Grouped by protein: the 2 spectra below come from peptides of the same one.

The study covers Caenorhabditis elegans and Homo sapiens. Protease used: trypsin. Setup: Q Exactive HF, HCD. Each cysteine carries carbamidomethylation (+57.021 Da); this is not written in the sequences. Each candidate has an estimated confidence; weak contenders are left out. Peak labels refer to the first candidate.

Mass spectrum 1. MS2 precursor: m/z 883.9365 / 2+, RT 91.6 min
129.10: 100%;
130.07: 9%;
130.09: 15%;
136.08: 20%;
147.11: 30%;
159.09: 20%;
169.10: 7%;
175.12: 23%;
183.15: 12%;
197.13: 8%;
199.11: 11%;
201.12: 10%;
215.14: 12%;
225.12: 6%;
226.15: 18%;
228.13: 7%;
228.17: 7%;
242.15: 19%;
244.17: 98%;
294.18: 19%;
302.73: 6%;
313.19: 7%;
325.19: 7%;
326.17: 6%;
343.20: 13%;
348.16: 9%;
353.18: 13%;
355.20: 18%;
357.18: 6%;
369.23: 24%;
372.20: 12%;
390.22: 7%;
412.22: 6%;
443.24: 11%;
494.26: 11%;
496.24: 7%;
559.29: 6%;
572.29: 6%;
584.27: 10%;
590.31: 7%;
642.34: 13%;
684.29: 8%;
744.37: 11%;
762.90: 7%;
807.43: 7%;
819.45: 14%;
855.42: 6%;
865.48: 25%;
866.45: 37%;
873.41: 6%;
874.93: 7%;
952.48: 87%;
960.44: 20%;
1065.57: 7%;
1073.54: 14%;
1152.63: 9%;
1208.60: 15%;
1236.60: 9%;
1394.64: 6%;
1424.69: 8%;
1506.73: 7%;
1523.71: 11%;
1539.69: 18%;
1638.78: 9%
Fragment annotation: 147.11 y1 +K, 244.17 y2 +P, 559.29 y4 +WE, 744.37 y6 +AN, 873.41 y7 +E, 960.44 y8 +S, 1073.54 y9 +L, 1236.60 y10 +Y, 1424.69 y12 +ST, 1539.69 y13 +D, 1638.78 y14 +V, 228.17 b2 +KV, 343.20 b3 +D, 807.43 b7, 1208.60 b11, 1394.64 b12 +W, 1523.71 b13 +E, 129.10 y1-H2O, 130.09 y1-NH3, 226.15 y2-H2O, 355.20 y3-H2O, 855.42 y7-H2O, 325.19 b3-H2O, 326.17 b3-NH3, 412.22 b4-H2O, 874.93 prec-H2O²⁺, 136.08 immonium Y, 159.09 immonium W
Peptide: KVDSTYLSEANWEPK [99%]

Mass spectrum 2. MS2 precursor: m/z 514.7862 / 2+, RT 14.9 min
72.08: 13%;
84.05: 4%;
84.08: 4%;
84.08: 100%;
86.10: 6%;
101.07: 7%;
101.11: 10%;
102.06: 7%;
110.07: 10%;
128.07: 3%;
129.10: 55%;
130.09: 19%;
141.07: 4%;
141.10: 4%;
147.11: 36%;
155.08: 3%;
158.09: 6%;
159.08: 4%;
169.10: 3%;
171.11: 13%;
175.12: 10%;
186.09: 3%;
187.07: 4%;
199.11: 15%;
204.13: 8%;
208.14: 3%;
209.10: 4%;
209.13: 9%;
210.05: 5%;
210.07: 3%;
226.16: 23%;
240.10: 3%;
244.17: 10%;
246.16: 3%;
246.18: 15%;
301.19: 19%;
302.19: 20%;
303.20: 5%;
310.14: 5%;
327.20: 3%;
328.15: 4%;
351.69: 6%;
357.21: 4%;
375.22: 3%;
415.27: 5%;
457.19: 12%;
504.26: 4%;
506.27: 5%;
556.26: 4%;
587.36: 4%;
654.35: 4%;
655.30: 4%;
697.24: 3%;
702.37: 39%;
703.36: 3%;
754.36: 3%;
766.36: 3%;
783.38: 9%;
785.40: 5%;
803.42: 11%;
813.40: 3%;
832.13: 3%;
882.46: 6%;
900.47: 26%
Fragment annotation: 147.11 y1 +K, 246.18 y2 +V, 375.22 y3 +E, 504.26 y4 +E, 702.37 y6 +PT, 351.69 y6²⁺, 803.42 y7 +T, 900.47 y8 +P, 226.16 b2 +KP, 327.20 b3 +T, 654.35 b6 +PTE, 882.46 b8 +EV, 129.10 y1-H2O, 130.09 y1-NH3, 357.21 y3-H2O, 785.40 y7-H2O, 208.14 b2-H2O, 209.13 b2-NH3, 766.36 b7-NH3, 101.11 a1, 506.27 prec-NH3²⁺, 310.14 int(PTE-H2O), 328.15 int(PTE), 457.19 int(PTEE), 556.26 int(PTEEV), 655.30 int(PTPTEE), 72.08 immonium V, 84.05 immonium E-H2O, 84.08 immonium K-NH3, 102.06 immonium E
Peptide: KPTPTEEVK [99%]

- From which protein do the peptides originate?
  PERMeable eggshell (perm-4, O44144, Caenorhabditis elegans).

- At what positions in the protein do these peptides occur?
  KPTPTEEVK (19-27), KVDSTYLSEANWEPK (188-202).

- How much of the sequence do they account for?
  24 out of 331 residues (7%).